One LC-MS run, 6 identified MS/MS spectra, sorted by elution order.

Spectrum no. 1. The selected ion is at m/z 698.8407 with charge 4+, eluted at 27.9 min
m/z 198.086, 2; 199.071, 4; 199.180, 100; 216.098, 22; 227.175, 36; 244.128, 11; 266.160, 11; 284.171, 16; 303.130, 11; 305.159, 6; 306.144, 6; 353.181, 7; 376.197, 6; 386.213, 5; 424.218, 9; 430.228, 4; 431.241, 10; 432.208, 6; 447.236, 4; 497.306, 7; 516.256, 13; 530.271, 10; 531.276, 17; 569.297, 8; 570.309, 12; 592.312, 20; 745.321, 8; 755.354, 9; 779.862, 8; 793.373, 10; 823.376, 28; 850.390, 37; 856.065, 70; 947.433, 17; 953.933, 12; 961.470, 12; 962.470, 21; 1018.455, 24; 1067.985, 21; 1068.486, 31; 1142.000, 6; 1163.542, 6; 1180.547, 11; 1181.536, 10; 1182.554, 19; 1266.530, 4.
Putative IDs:
- LLTSDKVENFSEEHEKNSHHFHK - 90%
Peaks accounted for:
a2 199.18
b2 227.18
int DK 244.13
y2-H2O 266.16
y2 284.17
y5++ 353.18
int SDKV 430.23
y3 431.24
int TSDK 432.21
y12++ 779.86
y19+++ 793.37
y13++ 823.38
y21+++ 856.07
y15++ 953.93
y16++ 1018.46
y17++ 1067.99
y17++ 13C 1068.49
y19-H2O++ 1180.55

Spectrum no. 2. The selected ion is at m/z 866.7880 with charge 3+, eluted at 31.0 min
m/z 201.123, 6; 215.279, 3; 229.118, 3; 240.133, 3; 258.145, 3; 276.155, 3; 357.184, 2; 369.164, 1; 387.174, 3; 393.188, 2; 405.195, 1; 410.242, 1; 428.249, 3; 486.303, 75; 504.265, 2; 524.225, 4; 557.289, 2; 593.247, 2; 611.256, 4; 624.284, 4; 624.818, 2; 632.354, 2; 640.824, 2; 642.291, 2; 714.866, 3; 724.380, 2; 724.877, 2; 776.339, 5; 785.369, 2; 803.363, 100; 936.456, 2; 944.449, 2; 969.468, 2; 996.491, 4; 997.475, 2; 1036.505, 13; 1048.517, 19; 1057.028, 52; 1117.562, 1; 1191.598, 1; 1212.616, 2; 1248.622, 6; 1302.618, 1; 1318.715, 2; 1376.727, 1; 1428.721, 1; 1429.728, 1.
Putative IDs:
- AREEGRAPEQRPAPNAAPVDPTLR - 90%
Peaks accounted for:
int AAP 240.13
b3 357.18
y4 486.30
b11++ 640.82
b13++ 724.88
b9 996.49
b20-NH3++ 1048.52
b20++ 1057.03
b23++ 1212.62
y13 1318.72

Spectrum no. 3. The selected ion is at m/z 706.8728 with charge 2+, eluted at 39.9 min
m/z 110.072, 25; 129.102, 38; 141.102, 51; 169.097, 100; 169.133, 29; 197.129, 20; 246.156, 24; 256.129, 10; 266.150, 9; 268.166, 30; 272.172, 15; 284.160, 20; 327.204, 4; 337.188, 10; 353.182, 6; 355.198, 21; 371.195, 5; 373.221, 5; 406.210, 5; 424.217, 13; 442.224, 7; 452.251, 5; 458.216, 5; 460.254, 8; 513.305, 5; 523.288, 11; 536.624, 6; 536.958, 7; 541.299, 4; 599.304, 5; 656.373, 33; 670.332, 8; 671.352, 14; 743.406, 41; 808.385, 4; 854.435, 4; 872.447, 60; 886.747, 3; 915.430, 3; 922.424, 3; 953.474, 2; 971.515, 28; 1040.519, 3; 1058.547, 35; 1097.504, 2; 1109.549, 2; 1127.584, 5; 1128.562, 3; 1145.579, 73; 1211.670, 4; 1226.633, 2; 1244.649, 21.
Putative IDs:
- APVSSVESPVSTPR - 99%
Peaks accounted for:
a2 141.10
b2 169.10
int PV-CO 169.13
int PV 197.13
int PVS-H2O 266.15
b3 268.17
y2 272.17
int PVS 284.16
a4 327.20
b4-H2O 337.19
b4 355.20
int PVSS 371.20
y3 373.22
b5-H2O 424.22
b5 442.22
y4 460.25
a6 513.31
b6-H2O 523.29
b6 541.30
int PVSSVE 599.30
y6 656.37
y13++ 671.35
y7 743.41
b9 854.44
y8 872.45
y9 971.52
b11 1040.52
y10 1058.55
y11-NH3 1128.56
y11 1145.58
y12-H2O 1226.63
y12 1244.65

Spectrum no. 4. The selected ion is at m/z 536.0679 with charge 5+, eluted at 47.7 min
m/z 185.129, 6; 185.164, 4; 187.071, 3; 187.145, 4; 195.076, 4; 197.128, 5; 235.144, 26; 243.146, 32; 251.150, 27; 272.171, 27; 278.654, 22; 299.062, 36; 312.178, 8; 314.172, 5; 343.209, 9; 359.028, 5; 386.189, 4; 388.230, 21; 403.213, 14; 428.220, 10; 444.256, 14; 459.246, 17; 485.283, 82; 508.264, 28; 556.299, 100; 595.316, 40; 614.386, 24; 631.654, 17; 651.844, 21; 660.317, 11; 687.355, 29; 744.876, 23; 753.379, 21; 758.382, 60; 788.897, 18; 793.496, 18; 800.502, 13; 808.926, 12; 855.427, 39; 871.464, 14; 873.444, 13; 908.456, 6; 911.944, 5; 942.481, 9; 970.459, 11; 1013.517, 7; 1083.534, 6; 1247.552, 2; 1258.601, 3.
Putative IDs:
- SSAAGEVYRSHLPTHLDPAMPFHR - 90%
Peaks accounted for:
y4++ 278.65
y2 312.18
y7++ 428.22
y3 459.25
y4 556.30
y6 758.38
y7 855.43
y8 970.46
y9 1083.53
b12 1258.60

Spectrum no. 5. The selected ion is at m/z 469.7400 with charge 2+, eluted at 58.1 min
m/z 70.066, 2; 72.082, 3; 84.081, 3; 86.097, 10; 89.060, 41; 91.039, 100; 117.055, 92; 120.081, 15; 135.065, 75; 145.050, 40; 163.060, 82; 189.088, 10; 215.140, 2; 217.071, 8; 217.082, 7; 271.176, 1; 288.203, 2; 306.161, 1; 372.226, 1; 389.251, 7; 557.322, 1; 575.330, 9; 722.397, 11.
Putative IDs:
- SEFWTLR - 90%
Peaks accounted for:
immonium L/I 86.10
immonium F 120.08
a2 189.09
b2 217.08
y2-NH3 271.18
y2 288.20
y3-NH3 372.23
y3 389.25
y4-H2O 557.32
y4 575.33
y5 722.40

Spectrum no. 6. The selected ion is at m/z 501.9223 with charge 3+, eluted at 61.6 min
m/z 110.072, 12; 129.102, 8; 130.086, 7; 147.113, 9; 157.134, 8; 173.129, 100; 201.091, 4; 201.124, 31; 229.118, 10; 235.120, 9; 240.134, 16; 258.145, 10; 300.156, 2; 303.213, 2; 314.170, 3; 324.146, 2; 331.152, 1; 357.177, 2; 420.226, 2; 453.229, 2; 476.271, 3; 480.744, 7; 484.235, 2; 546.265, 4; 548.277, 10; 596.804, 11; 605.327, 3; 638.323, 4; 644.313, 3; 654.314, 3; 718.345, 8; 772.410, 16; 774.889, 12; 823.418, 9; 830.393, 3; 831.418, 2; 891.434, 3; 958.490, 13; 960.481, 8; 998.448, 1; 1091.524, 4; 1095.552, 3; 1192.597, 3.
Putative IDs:
- VEAIMHAFESLEK - 99%
Peaks accounted for:
immonium H 110.07
y1-H2O 129.10
y1-NH3 130.09
y1 147.11
a2 201.12
b2 229.12
y2-H2O 258.15
b3 300.16
int EAI 314.17
int AIMH 453.23
y4 476.27
y8++ 480.74
y9++ 546.27
y11++ 638.32
y7 823.42
y8 960.48
y9 1091.52
Likely co-fragmented peptide: SIGSLLENPHWGPWERK (4+), giving y2 303.21, y6 772.41, y7 958.49, y8 1095.55, y9 1192.60

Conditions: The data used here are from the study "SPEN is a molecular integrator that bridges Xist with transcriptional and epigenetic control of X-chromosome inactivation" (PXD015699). The biological material was derived from Mus musculus. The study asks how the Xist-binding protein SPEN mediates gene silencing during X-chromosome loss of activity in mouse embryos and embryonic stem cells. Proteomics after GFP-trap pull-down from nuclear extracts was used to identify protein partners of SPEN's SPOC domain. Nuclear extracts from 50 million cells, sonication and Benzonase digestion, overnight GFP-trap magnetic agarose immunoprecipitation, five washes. The sample: material: nuclear extract; extract: GFP-trap immunoprecipitate. The proteins underwent trypsin digestion. Acquisition: HCD on Q Exactive HF-X.